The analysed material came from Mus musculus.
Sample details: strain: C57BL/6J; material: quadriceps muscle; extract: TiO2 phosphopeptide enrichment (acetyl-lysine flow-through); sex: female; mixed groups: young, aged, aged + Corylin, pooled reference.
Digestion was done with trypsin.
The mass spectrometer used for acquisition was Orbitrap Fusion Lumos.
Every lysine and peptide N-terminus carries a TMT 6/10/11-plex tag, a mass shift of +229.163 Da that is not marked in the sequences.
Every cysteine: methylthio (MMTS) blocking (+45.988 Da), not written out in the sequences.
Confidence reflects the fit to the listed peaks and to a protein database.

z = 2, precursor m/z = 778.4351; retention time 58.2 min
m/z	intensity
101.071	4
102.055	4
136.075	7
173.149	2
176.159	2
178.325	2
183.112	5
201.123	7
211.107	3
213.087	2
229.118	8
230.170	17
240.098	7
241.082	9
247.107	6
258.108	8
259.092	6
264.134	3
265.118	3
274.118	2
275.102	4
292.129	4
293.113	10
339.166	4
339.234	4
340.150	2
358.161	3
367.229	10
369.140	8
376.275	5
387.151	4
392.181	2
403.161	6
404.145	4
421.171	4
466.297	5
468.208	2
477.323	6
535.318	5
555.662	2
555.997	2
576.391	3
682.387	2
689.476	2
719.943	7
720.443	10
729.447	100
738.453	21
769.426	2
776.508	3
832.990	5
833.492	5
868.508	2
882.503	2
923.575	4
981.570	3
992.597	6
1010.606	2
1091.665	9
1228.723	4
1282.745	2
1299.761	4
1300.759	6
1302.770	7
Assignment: HVS(ph)FSLVTK
Conf.: very strong
Calculated monoisotopic mass: 1554.8577 Da
From protein: Leucine-rich repeat-containing protein 30 (Lrrc30, Q3UV48)
Measured neutral mass: 1554.856 Da
Order not fixed by the main ion series: none
Marked peaks:
101.071	4	?
102.055	4	?
136.075	7	?
173.149	2	?
176.159	2	?
178.325	2	?
183.112	5	int. SL-H2O
201.123	7	int. SL
211.107	3	?
213.087	2	?
229.118	8	?
230.170	17	tag ion
240.098	7	?
241.082	9	?
247.107	6	?
258.108	8	?
259.092	6	?
264.134	3	?
265.118	3	?
274.118	2	?
275.102	4	?
292.129	4	?
293.113	10	?
339.166	4	?
339.234	4	a1
340.150	2	?
358.161	3	?
367.229	10	b1
369.140	8	?
376.275	5	y1
387.151	4	?
392.181	2	?
403.161	6	?
404.145	4	?
421.171	4	?
466.297	5	b2
468.208	2	?
477.323	6	y2
535.318	5	b3-H3PO4
555.662	2	?
555.997	2	?
576.391	3	y3
682.387	2	b4-H3PO4
689.476	2	y4
719.943	7	?
720.443	10	?
729.447	100	precursor-H3PO4++
738.453	21	?
769.426	2	precursor-H2O++
776.508	3	y5
832.990	5	?
833.492	5	?
868.508	2	?
882.503	2	b6-H3PO4
923.575	4	y6
981.570	3	b7-H3PO4
992.597	6	y7-H3PO4
1010.606	2	?
1091.665	9	y8-H3PO4
1228.723	4	?
1282.745	2	?
1299.761	4	?
1300.759	6	?
1302.770	7	?